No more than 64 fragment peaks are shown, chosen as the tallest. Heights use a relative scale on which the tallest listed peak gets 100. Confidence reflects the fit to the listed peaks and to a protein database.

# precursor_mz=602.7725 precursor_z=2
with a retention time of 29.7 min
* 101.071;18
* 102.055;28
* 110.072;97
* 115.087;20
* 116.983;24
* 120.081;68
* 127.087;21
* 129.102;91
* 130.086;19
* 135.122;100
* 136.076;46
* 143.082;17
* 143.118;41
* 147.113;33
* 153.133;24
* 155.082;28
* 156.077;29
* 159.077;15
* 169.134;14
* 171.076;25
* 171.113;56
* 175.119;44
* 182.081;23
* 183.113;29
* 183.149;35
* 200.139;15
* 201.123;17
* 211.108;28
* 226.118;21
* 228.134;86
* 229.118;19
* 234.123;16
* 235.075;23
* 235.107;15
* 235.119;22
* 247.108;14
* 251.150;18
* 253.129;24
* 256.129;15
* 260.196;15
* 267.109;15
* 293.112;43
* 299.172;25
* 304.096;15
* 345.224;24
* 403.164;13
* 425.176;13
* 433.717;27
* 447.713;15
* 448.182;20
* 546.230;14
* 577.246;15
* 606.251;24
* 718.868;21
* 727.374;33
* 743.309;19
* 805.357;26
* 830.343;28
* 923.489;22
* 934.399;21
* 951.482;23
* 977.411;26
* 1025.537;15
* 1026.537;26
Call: LNFSHGTHEY (almost certain)
Molecular formula: C54H73N15O17
Theoretical neutral mass: 1203.5309 Da
Error: -0.4 ppm
Intensity explained: 33%
Cleavages seen: 8 of 9
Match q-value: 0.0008
From protein: Pyruvate kinase PKM (Pkm, P52480)
Position in protein: 74-83
Neutral mass: 1203.530 Da
Peptide ends: one end was not made by the enzyme
Order not fixed by the main ion series: G6-T7
Explained peaks:
* 101.071;18 (?)
* 102.055;28 (imm. E)
* 110.072;97 (imm. H)
* 115.087;20 (?)
* 116.983;24 (?)
* 120.081;68 (imm. F)
* 127.087;21 (?)
* 129.102;91 (?)
* 130.086;19 (?)
* 135.122;100 (?)
* 136.076;46 (imm. Y)
* 143.082;17 (?)
* 143.118;41 (?)
* 147.113;33 (?)
* 153.133;24 (?)
* 155.082;28 (?)
* 156.077;29 (?)
* 159.077;15 (?)
* 169.134;14 (?)
* 171.076;25 (?)
* 171.113;56 (?)
* 175.119;44 (?)
* 182.081;23 (y1)
* 183.113;29 (?)
* 183.149;35 (?)
* 200.139;15 (a2)
* 201.123;17 (?)
* 211.108;28 (b2-17)
* 226.118;21 (?)
* 228.134;86 (b2)
* 229.118;19 (?)
* 234.123;16 (?)
* 235.075;23 (?)
* 235.107;15 (?)
* 235.119;22 (?)
* 247.108;14 (?)
* 251.150;18 (?)
* 253.129;24 (?)
* 256.129;15 (?)
* 260.196;15 (?)
* 267.109;15 (?)
* 293.112;43 (y2-18)
* 299.172;25 (?)
* 304.096;15 (?)
* 345.224;24 (?)
* 403.164;13 (?)
* 425.176;13 (internal GTHE)
* 433.717;27 (?)
* 447.713;15 (b8^2+)
* 448.182;20 (y3)
* 546.230;14 (y9^2+)
* 577.246;15 (?)
* 606.251;24 (y5)
* 718.868;21 (?)
* 727.374;33 (?)
* 743.309;19 (y6)
* 805.357;26 (?)
* 830.343;28 (y7)
* 923.489;22 (?)
* 934.399;21 (?)
* 951.482;23 (?)
* 977.411;26 (y8)
* 1025.537;15 (?)
* 1026.537;26 (?)

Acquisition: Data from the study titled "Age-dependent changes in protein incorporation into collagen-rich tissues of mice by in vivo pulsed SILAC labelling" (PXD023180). Source organism: Mus musculus. Conditions of this sample: treatment: pulsed SILAC heavy lysine diet. The protein sample was treated with trypsin for digestion. Peptide fragmentation: HCD.